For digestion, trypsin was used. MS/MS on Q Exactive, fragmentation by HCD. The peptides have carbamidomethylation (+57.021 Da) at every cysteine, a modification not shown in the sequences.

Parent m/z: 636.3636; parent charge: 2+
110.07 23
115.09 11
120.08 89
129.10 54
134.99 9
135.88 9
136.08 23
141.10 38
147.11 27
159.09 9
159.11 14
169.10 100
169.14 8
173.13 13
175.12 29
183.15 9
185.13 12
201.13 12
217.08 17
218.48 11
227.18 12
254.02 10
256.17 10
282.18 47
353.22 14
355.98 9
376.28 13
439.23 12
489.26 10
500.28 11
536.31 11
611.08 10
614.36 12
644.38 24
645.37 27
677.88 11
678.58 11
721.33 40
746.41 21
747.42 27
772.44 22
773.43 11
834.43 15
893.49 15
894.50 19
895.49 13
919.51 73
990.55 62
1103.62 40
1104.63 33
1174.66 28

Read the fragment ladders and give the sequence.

The precursor appears at m/z 636.3636 with charge 2+; its neutral mass is 1270.713 Da.

y series, read from the C-terminus, beginning at water plus a proton (19.018):
y1 175.12: +156.10 = R
y? 644.38: +469.26 = an open gap
y? 772.44: +128.06 = Q
y? 919.51: +147.07 = F
y? 990.55: +71.04 = A
y? 1103.62: +113.07 = L/I
y? 1174.66: +71.04 = A
From: last y ion; to: whole peptide (MH+); difference: 97.06 = P

The b series is read from the N-terminus and starts from a proton (1.007):
b2 169.10: +168.09 = a gap (could be A + P, in either order)
b3 282.18: +113.08 = L/I
b4 353.22: +71.04 = A
b5 500.28: +147.06 = F

Result: PALAFQ(469.26 Da)R, incomplete where a mass is shown. Leu and Ile weigh the same, so both are written L.

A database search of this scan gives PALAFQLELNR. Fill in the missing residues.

469.26 Da is LELN, whose residues add up to 469.254.
Whole peptide: calculated 1270.703 Da, measured 1270.713.

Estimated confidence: 0.99
Peak annotations: 120.08 imm F; 141.10 a2; 169.10 b2; 175.12 y1; 185.13 AL internal; 256.17 ALA internal; 282.18 b3; 353.22 b4; 500.28 b5; 644.38 y5; 772.44 y6; 919.51 y7; 990.55 y8; 1103.62 y9; 1174.66 y10